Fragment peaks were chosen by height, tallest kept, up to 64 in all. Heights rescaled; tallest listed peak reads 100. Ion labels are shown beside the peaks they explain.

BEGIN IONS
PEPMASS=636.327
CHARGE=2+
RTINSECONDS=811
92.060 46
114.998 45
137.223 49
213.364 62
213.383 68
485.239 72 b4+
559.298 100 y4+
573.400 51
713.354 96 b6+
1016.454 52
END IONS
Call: VRNDLDQQQR, 60%; another sequence or form, 40%
Neutral mass: 1270.639 Da

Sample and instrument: In terms of species, the sample is from Maribacter sp. MAR_2009_72. Sample conditions: strain: MAR_2009_72 (DSM 29384); material: cells; medium: HaHa_100V with 0.3 g/L casamino acids; treatment: galactose; dose: 2 g/L; time: harvest at OD600 0.25. Digestion protease: trypsin. Spectra were acquired by HCD fragmentation; the instrument was Q Exactive HF.